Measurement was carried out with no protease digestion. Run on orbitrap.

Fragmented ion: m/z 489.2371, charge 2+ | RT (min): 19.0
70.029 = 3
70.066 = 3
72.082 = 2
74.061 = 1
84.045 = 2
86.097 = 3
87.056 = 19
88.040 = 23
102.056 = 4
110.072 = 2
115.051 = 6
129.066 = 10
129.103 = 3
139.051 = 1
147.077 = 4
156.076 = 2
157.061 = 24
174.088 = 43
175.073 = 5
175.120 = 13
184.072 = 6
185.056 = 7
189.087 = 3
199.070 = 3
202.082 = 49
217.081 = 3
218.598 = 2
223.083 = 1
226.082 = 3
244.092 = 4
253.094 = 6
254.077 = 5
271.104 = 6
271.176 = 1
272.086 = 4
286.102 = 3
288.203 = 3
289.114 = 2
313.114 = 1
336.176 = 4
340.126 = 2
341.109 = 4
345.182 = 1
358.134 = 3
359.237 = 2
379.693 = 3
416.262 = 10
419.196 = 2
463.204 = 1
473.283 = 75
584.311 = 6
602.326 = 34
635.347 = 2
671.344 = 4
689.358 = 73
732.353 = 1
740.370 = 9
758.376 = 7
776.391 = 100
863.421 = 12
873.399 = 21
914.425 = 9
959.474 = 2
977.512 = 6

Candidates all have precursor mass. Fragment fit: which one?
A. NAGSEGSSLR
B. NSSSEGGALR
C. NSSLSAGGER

B fits best. Totals of matched b and y ions: 3 for A, 12 for B and 7 for C.

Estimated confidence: 99%
Assigned peaks:
84.05  imm(E-H2O)
86.10  imm(L/I)
87.06  a1+
102.06  imm(E)
115.05  GG internal
129.07  GA internal
147.08  SS-CO internal
157.06  SS-H2O internal
174.09  a2+
175.07  SS internal
175.12  y1+
184.07  b2-H2O+
185.06  b2-NH3+
189.09  SE-CO internal
199.07  SE-H2O internal
202.08  b2+
217.08  SE internal
226.08  EGG-H2O internal
244.09  EGG internal
271.10  b3-H2O+
271.18  y2-NH3+
272.09  b3-NH3+
288.20  y2+
289.11  b3+
336.18  y7-H2O++
345.18  y7++
358.13  b4-H2O+
359.24  y3+
379.69  y8-H2O++
416.26  y4+
473.28  y5+
584.31  y6-H2O+
602.33  y6+
671.34  y7-H2O+
689.36  y7+
758.38  y8-H2O+
776.39  y8+
863.42  y9+